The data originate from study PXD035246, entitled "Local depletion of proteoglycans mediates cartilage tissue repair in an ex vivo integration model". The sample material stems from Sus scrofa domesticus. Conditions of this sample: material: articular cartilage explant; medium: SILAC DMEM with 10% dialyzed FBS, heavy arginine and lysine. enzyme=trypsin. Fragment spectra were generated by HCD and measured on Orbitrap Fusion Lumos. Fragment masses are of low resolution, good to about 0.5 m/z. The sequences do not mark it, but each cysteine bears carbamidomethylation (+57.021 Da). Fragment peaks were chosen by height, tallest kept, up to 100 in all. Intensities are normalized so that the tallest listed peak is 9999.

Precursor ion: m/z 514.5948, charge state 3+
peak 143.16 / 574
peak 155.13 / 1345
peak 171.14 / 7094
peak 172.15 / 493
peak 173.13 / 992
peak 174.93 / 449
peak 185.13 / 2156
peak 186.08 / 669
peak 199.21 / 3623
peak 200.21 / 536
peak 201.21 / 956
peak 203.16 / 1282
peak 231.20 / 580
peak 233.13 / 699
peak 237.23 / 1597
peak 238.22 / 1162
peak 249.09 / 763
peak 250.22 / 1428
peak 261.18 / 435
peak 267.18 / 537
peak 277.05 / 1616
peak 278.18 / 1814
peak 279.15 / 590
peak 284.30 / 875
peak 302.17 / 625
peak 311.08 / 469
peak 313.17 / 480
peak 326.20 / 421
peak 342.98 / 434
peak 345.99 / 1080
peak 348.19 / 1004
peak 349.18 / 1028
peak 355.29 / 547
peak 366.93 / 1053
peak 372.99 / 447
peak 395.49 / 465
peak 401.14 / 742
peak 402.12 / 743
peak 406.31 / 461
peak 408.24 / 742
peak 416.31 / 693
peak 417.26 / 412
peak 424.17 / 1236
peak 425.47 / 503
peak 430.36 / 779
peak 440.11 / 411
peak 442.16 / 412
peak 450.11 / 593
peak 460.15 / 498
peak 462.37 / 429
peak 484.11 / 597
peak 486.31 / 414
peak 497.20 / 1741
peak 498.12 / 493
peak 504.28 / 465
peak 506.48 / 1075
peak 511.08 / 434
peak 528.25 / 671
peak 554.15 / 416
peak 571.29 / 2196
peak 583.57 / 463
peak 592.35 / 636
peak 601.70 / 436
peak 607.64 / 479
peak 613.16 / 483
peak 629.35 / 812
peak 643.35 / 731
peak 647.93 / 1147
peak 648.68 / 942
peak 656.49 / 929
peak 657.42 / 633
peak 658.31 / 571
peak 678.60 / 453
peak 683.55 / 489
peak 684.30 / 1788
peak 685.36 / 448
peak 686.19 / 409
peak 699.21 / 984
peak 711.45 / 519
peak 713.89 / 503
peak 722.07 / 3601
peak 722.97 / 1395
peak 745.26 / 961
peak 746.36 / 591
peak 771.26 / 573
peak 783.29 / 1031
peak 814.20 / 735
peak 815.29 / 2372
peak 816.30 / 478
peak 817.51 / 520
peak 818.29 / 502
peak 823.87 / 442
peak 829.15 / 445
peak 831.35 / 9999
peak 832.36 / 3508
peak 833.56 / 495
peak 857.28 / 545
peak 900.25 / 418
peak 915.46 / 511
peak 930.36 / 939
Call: VMQEHFAAMAASLK(+8)
Posterior probability: 0.60
Assignments: 155.13: y1, 355.29: y3, 497.20: y5, 699.21: y7, 656.49: y12(2+), 722.07: y13(2+), 231.20: b2, 250.22: y2-H2O, 203.16: a2, 498.12: y5 13C